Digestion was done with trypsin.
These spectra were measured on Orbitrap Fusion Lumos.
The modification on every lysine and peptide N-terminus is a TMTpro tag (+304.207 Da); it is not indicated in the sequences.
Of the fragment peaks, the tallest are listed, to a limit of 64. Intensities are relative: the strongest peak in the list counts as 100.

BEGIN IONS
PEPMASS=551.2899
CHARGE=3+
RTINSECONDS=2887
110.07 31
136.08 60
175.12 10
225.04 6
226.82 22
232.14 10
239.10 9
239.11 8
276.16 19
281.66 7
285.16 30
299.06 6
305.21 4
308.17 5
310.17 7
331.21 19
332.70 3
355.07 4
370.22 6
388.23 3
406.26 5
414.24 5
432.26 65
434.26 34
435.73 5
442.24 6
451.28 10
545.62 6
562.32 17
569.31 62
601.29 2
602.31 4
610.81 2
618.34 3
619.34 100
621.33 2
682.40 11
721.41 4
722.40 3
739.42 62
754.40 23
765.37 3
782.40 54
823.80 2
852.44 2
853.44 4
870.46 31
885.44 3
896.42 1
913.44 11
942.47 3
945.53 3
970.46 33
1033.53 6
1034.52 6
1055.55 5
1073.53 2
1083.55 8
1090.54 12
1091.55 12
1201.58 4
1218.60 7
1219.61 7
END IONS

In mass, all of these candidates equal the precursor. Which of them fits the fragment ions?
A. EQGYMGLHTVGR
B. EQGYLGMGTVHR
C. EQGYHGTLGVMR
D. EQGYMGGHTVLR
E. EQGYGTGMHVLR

Selected: A, EQGYMGLHTVGR. Matches (b and y ions) = 22 for A, 13 for B, 10 for C, 15 for D and 10 for E.

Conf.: 99%
Fragment ions: Imm-H = 110.07; Imm-Y = 136.08; y_1 = 175.12; y_2 = 232.14; y_5-H2O 2+ = 276.16; y_5 2+ = 285.16; intact tag = 305.21; GLH internal = 308.17; y_3 = 331.21; y_6-H2O 2+ = 332.70; y_7 2+ = 370.22; a_1 = 406.26; y_4-H2O = 414.24; y_4 = 432.26; b_1 = 434.26; y_8 2+ = 435.73; b_2 = 562.32; y_5 = 569.31; y_11-NH3 2+ = 601.29; b_3-NH3 = 602.31; b_8 2+ = 610.81; b_3 = 619.34; y_6 = 682.40; y_7-H2O = 721.41; y_7-NH3 = 722.40; y_7 = 739.42; a_4 = 754.40; b_4-NH3 = 765.37; b_4 = 782.40; y_8-H2O = 852.44; y_8 = 870.46; a_5 = 885.44; b_5-NH3 = 896.42; b_5 = 913.44; a_6 = 942.47; b_6 = 970.46; y_9 = 1033.53; a_7 = 1055.55; y_10-NH3 = 1073.53; b_7 = 1083.55; y_10 = 1090.54; y_10 isotope = 1091.55; y_11-NH3 = 1201.58; y_11 = 1218.60; y_11 isotope = 1219.61